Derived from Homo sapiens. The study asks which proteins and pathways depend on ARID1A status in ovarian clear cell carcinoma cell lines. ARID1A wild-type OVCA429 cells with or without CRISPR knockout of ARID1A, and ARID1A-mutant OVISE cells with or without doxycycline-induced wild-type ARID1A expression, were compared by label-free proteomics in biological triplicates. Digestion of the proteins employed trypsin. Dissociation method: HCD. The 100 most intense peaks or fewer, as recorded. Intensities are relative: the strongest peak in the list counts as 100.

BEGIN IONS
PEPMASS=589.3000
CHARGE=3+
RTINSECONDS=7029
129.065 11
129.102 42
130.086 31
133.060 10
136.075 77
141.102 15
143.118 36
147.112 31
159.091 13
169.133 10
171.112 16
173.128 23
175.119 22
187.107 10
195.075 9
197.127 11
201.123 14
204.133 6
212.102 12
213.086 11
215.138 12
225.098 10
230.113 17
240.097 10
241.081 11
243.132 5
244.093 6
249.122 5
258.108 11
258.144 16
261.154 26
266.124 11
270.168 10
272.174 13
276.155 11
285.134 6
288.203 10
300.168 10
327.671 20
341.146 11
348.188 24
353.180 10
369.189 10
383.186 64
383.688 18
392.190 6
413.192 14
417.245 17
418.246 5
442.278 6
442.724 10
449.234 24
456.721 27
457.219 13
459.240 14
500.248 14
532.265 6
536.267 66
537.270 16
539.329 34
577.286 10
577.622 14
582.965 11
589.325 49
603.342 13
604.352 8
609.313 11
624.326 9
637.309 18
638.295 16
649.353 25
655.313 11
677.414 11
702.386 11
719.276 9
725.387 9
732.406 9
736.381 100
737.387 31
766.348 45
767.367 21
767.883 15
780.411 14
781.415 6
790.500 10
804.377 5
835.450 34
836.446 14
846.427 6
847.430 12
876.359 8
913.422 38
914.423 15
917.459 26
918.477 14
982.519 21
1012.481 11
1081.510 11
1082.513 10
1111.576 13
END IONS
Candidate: QELFHQFVSLSTSGGK selected as M+1
ID confidence: 90%
Alternatives: none
Modifications: none
Backbone bonds with an ion: 13 of 15
Organism: Homo sapiens
Measured neutral mass: 1764.878 Da (M+1 peak)
Fragment ions: 129.102 y1-H2O+, 130.086 y1-NH3+, 147.112 y1+, 173.128 int. SL-CO, 187.107 y2-NH3+, 201.123 int. SL, 204.133 y2+, 215.138 int. EL-CO, 230.113 a2+, 240.097 b2-H2O+, 241.081 b2-NH3+, 243.132 int. EL, 258.108 b2+, 261.154 y3+, 266.124 int. HQ, 285.134 int. FH, 348.188 y4+, 353.180 b3-H2O+, 383.186 b6-H2O++, 383.688 b6-H2O++ M+1, 392.190 b6++, 413.192 int. FHQ, 449.234 y5+, 456.721 b7-H2O++, 457.219 b7-H2O++ M+1, 500.248 b4-H2O+, 536.267 y6+, 537.270 y6+ M+1, 582.965 prec-H2O+++, 624.326 y12++, 637.309 b5-H2O+, 638.295 b5-NH3+, 649.353 y7+, 655.313 b5+, 736.381 y8+, 737.387 y8+ M+1, 766.348 b6-NH3+, 835.450 y9+, 836.446 y9+ M+1, 913.422 b7-NH3+, 914.423 b7-NH3+ M+1, 982.519 y10+, 1012.481 b8-NH3+